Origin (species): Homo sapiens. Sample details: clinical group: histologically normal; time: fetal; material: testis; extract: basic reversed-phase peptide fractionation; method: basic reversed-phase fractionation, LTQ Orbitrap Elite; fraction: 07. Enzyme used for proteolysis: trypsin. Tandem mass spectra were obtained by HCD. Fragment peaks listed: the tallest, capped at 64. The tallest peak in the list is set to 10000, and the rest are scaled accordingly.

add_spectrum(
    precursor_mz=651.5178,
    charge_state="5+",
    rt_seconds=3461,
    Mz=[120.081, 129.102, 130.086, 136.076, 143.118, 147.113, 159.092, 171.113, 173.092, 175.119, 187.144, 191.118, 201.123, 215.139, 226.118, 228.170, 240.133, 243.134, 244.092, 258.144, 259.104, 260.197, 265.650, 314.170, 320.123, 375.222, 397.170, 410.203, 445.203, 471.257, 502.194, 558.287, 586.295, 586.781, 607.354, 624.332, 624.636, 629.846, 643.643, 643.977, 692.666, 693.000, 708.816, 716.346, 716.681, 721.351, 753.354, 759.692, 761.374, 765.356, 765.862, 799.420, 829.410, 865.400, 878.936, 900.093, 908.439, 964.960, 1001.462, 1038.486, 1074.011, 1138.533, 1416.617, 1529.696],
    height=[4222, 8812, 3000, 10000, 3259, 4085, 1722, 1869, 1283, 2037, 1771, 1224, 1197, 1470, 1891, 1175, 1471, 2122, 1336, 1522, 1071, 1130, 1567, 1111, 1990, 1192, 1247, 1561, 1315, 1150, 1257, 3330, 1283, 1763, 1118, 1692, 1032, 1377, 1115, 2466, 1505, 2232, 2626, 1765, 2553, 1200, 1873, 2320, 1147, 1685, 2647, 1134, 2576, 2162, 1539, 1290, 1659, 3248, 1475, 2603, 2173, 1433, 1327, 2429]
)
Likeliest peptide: DKNSIYSGLEAFGDVKLEDTYFDRDVEK 0.99
Monoisotopic mass: 3252.5463 Da
Explained intensity: 76%
Bond coverage: 18 of 27
Source protein: Hydroxymethylglutaryl-CoA synthase, cytoplasmic (HMGCS1, Q01581)
Protein's organism: Homo sapiens
Observed mass: 3252.553 Da
Residues whose order the peaks leave open: D1-S4, S7-G8, E18-D19, T20-Y21, D23-D25, V26-E27
Ion assignments:
136.076 Y immonium
129.102 y(1)-H2O
120.081 F immonium
147.113 y(1)
558.287 b(5)
143.118 int(GL-CO)
964.960 y(16)++
130.086 y(1)-NH3
765.862 y(12)++ isotope
708.816 y(11)++
1038.486 y(17)++
829.410 y(13)++
716.681 y(18)+++ isotope
643.977 y(16)+++ isotope
1529.696 y(12)
693.000 y(17)+++ isotope
1074.011 y(18)++
865.400 b(8)
243.134 int(LE)
320.123 int(FGD)
226.118 b(2)-H2O
171.113 int(GL)
716.346 y(18)+++
586.781 y(9)++
765.356 y(12)++
908.439 y(7)
878.936 y(14)++
258.144 y(2)-H2O
692.666 y(17)+++
215.139 int(LE-CO)
1138.533 y(19)++
1416.617 y(11)
445.203 b(4)
586.295 y(14)+++
721.351 b(6)
201.123 int(SI)
375.222 y(3)
228.170 int(VK)
761.374 y(6)
643.643 y(16)+++
314.170 int(LEA)
624.636 y(15)+++